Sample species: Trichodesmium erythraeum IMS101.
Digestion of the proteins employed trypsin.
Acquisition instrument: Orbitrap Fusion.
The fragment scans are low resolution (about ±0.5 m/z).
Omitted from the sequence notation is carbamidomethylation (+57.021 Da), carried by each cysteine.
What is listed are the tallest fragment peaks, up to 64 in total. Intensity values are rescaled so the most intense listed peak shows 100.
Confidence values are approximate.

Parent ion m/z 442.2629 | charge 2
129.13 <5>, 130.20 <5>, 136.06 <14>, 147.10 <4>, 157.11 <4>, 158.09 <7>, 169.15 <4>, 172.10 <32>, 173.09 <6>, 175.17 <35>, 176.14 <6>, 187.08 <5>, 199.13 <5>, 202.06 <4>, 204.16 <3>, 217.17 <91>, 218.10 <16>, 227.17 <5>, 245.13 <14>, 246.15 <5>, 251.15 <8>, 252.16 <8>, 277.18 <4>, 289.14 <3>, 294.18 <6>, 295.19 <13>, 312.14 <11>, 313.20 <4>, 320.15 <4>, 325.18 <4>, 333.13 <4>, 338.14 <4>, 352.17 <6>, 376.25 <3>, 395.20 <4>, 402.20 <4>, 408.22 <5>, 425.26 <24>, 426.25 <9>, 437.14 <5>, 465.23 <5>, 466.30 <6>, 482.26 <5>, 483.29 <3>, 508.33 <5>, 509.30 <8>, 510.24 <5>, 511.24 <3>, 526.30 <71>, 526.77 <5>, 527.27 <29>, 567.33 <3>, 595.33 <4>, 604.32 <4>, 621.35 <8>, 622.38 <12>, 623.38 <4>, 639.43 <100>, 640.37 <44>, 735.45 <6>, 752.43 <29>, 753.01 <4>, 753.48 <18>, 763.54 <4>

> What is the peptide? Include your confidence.
1. MLLTLHR	0.99

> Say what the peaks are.
157.11 y1-H2O, 158.09 y1-NH3, 175.17 y1, 217.17 a2, 227.17 b2-H2O, 245.13 b2, 294.18 y2-H2O, 295.19 y2-NH3, 312.14 y2, 408.22 y3-NH3, 425.26 y3, 426.25 y3 iso1, 508.33 y4-H2O, 509.30 y4-NH3, 526.30 y4, 621.35 y5-H2O, 622.38 y5-NH3, 623.38 y5-NH3 iso1, 639.43 y5, 640.37 y5 iso1, 735.45 y6-NH3, 752.43 y6

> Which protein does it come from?
D-3-phosphoglycerate dehydrogenase (Tery_4196, Q10X24), residues 455 to 461.

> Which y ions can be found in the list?
y1, y2, y3, y4, y5 and y6.

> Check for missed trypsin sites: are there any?
None.